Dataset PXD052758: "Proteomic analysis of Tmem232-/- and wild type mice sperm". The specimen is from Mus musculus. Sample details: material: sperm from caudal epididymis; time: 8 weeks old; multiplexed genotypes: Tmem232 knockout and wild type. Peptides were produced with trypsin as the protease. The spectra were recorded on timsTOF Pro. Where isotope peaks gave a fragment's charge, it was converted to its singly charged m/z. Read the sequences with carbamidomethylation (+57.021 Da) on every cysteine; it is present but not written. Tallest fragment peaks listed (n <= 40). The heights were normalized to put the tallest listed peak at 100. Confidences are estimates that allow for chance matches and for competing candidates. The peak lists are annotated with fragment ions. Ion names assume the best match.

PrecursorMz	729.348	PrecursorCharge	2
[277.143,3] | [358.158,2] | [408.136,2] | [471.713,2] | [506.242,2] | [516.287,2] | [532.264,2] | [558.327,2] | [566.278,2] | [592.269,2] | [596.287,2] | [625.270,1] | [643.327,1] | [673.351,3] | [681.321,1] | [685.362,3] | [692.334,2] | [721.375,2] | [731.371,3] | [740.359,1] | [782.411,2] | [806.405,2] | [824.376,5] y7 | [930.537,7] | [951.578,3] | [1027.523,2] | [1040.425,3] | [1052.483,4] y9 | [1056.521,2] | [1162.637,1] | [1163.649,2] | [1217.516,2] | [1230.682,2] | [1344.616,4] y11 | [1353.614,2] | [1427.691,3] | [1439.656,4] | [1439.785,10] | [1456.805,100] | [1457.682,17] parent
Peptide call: IYEDIQDYEAAK [good, 90%]
PTMs: none
Elemental formula: C65H96N14O24
Explained intensity: 14%
From protein: Dynein, axonemal, heavy chain 10 (Dnah10, D3YYQ8)
Location: 2865-2876
Observed mass: 1456.681 Da